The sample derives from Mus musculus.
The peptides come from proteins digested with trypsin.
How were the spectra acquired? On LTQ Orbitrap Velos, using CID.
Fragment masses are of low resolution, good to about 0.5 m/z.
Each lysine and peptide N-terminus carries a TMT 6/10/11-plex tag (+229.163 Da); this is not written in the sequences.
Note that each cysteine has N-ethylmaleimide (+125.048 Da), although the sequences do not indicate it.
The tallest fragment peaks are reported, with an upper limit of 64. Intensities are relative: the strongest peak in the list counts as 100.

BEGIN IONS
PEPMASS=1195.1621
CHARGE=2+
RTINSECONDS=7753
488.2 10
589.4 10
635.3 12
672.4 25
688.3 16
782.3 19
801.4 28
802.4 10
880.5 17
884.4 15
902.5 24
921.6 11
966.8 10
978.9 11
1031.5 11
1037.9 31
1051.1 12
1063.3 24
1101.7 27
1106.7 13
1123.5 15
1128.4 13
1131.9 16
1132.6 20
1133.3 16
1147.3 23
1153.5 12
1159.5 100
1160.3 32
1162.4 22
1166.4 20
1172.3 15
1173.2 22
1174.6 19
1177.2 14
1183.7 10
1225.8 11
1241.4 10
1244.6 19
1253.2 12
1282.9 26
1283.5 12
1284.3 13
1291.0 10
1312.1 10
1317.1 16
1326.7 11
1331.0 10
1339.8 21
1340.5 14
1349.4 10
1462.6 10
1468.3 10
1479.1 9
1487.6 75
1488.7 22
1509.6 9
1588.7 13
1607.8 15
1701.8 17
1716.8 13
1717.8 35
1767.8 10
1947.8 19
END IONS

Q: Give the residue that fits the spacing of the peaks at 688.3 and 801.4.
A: The difference is 113.1, which corresponds to leucine or isoleucine (L/I), residue mass 113.1.

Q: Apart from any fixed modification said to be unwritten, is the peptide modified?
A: No, none.

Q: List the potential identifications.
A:
1) EETVLTPVEVAIEDMQK (highly likely, 90%)

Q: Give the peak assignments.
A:
- y11, 1487.6
- b5, 801.4
- y7, 1063.3
- b6, 902.5
- y8, 1162.4
- y11 iso1, 1488.7
- y13, 1701.8
- b4, 688.3
- b6-H2O, 884.4
- y12, 1588.7
- y3, 635.3
- b10, 1326.7
- b2, 488.2
- b5 iso1, 802.4
- b3, 589.4

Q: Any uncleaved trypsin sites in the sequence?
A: The peptide contains none.

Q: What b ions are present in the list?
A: b2, b3, b4, b5, b6 and b10.